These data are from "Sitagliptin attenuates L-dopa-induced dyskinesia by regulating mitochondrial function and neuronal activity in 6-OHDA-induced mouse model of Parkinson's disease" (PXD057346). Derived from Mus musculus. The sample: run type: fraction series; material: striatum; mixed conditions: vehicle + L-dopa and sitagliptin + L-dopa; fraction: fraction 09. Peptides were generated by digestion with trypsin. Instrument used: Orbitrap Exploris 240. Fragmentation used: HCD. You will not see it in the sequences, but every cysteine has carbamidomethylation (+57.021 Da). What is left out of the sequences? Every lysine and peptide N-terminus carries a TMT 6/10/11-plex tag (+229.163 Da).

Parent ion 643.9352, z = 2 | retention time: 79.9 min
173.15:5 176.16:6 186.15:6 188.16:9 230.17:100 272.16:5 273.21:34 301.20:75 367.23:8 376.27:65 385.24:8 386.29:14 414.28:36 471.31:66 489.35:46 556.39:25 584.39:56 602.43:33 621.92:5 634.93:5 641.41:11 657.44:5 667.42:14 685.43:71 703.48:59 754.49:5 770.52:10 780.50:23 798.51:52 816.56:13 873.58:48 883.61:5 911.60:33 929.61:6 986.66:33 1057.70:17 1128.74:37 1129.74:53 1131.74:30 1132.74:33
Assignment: ALGITLIK 99%
Molecular formula: C55[13C]8H113N11[15N]2O14 | Monoisotopic mass: 1285.8739 Da | Precursor error: -14.0 ppm | Share of listed intensity explained: 80% | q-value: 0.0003 | From protein: Glycerol-3-phosphate dehydrogenase 1-like protein (Gpd1l, Q3ULJ0) | Protein positions: 115-122 | Protein's organism: Mus musculus | Observed mass: 1285.856 Da
Matched peaks: 230.17 (whole tag) | 272.16 (GIT internal) | 273.21 (a1) | 301.20 (b1) | 376.27 (y1) | 385.24 (LGIT internal) | 386.29 (a2) | 414.28 (b2) | 471.31 (b3) | 489.35 (y2) | 556.39 (a4) | 584.39 (b4) | 602.43 (y3) | 634.93 (parent-H2O 2+) | 657.44 (a5) | 667.42 (b5-H2O) | 685.43 (b5) | 703.48 (y4) | 770.52 (a6) | 780.50 (b6-H2O) | 798.51 (b6) | 816.56 (y5) | 873.58 (y6) | 883.61 (a7) | 911.60 (b7) | 986.66 (y7)